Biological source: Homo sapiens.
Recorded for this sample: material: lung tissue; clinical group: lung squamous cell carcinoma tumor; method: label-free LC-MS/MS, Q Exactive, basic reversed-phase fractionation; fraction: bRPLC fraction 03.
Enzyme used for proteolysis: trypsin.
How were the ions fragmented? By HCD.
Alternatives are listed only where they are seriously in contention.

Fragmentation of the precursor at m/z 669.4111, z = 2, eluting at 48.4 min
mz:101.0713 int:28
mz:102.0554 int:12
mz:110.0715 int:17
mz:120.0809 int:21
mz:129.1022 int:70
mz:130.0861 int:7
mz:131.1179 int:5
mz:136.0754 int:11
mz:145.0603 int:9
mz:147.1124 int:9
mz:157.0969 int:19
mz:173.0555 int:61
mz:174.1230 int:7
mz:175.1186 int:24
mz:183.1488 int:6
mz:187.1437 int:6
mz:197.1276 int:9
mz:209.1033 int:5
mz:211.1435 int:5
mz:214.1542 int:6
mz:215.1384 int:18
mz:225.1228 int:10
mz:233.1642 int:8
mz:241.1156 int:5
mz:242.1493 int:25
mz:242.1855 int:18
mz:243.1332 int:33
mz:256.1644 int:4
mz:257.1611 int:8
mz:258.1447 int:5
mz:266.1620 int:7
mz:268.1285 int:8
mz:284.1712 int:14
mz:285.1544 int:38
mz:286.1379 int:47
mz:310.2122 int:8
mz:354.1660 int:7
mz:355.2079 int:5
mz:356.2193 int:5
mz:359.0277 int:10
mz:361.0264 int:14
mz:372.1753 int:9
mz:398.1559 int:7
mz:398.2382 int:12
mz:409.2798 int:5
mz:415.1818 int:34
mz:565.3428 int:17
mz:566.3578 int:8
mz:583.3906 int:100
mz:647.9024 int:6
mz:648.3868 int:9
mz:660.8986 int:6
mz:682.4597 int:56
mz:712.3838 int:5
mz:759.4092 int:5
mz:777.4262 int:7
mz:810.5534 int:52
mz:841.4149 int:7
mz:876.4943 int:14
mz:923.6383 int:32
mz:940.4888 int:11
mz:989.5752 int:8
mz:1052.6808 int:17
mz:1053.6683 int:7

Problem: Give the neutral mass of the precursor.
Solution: Take the m/z, subtract 1.00728, multiply what remains by 2, and you get 1336.808 Da.

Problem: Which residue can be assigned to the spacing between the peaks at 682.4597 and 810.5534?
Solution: The separation is 128.0937, consistent with lysine (K) at residue mass 128.0950.

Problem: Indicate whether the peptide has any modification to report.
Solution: Yes. Modification list: carbamylation on the N-terminus.

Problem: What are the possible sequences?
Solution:
  [Carbamyl]-ELELKVPLVVR [99%]

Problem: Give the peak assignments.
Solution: 102.0554 [immonium E], 145.0603 [a1], 173.0555 [b1], 175.1186 [y1], 183.1488 [internal PL-CO], 197.1276 [internal VP], 211.1435 [internal PL], 215.1384 [internal LE-CO], 225.1228 [internal LE-H2O], 242.1855 [internal LK], 243.1332 [internal LE], 257.1611 [y2-NH3], 258.1447 [a2], 268.1285 [b2-H2O], 286.1379 [b2], 310.2122 [internal VPL], 356.2193 [internal LEL], 409.2798 [internal VPLV], 415.1818 [b3], 583.3906 [y5], 660.8986 [prec-NH3 2+], 682.4597 [y6], 810.5534 [y7], 923.6383 [y8], 1052.6808 [y9]

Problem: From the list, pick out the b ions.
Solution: b1, b2 and b3.